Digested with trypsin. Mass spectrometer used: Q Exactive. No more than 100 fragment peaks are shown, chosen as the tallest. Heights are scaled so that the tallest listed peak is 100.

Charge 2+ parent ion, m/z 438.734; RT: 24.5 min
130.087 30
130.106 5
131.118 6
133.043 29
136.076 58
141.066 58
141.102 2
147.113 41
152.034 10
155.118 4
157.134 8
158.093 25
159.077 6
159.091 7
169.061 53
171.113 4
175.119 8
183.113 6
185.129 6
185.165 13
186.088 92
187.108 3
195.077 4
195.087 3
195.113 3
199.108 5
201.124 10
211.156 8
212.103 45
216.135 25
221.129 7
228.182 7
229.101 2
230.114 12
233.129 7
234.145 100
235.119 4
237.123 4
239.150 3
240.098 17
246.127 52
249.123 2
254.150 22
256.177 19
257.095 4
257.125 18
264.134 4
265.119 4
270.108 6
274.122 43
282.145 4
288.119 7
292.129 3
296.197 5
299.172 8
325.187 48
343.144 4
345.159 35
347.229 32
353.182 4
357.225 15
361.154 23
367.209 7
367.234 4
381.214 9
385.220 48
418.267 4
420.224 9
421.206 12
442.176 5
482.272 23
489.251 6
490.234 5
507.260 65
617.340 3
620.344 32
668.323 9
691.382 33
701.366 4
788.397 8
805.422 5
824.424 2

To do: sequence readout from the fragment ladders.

Precursor m/z 438.734, charge 2+, neutral mass 875.453 Da.

Reading the y ions from the C-terminus, with water plus a proton (19.018) as the start:
y1 147.113: +128.095 = K
y2 234.145: +87.032 = S
y3 347.229: +113.084 = L/I
y4 507.260: +160.031 = C(+57.02)
y5 620.344: +113.084 = L/I
y6 691.382: +71.038 = A
y7 805.422: +114.040 = N
Last y ion to whole peptide (MH+): 71.04 = A

b series, read from the N-terminus, starting from a proton (1.007):
b2 186.088: +185.081 = a gap consistent with A + N, or G + Q
b3 257.125: +71.037 = A

Answer: the peptide is ANALC[Carbamidomethyl]LSK, with calculated mass 875.453 Da. The mass differences alone cannot distinguish L from I.

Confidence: firm, 99%
Annotation: 147.11 is y1, 234.15 is y2, 347.23 is y3, 507.26 is y4, 620.34 is y5, 691.38 is y6, 805.42 is y7, 186.09 is b2, 257.13 is b3, 130.09 is y1-NH3, 216.14 is y2-H2O, 489.25 is y4-H2O, 490.23 is y4-NH3, 788.40 is y7-NH3, 169.06 is b2-NH3, 240.10 is b3-NH3, 353.18 is b4-NH3, 158.09 is a2, 157.13 is int(AL-CO), 183.11 is int(LS-H2O), 185.13 is int(AL), 201.12 is int(LS), 246.13 is int(LC[Carbamidomethyl]-CO), 274.12 is int(LC[Carbamidomethyl]), 299.17 is int(NAL), 343.14 is int(C[Carbamidomethyl]LS-H2O), 345.16 is int(ALC[Carbamidomethyl]), 361.15 is int(C[Carbamidomethyl]LS), 133.04 is immonium C(cam)
Probably co-isolated: RVEPYGETFSK/3 at m/z 438.22, with 256.18 is b2, 381.21 is y3, 385.22 is b3, 482.27 is b4, 668.32 is y6